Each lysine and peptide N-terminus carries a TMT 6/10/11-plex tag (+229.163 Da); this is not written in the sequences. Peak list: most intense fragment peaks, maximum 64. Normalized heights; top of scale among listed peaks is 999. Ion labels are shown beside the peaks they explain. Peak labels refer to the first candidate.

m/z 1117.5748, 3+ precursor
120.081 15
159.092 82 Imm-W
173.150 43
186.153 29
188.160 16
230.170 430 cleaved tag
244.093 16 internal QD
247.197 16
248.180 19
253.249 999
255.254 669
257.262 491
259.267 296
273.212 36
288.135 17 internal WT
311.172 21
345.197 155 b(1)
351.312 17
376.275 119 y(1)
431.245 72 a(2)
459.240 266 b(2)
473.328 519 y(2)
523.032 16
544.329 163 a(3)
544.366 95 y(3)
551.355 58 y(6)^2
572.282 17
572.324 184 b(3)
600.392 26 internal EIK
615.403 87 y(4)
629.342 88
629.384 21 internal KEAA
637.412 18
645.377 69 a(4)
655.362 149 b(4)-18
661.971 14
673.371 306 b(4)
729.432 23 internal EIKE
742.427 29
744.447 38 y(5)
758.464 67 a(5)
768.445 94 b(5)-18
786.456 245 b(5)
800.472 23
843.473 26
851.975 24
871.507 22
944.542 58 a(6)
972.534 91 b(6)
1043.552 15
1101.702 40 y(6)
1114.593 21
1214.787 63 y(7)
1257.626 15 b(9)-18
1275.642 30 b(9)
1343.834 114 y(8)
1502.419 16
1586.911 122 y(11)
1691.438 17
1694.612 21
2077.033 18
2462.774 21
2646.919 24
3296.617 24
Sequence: DNLTLWTSDMQDDGADEIKEAAPK (firm)
Precursor error: +2.1 ppm; Share of listed intensity explained: 55%; Residues the ladder does not order: T7-D9, M10-D13, G14-D16

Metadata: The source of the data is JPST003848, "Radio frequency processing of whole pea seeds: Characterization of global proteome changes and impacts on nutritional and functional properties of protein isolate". Material from Lathyrus oleraceus subsp. oleraceus was analysed. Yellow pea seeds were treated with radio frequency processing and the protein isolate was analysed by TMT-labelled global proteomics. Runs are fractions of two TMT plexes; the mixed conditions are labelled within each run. Experimental condition: material: seed protein isolate. The protein sample was treated with trypsin for digestion. MS/MS acquired on Q Exactive.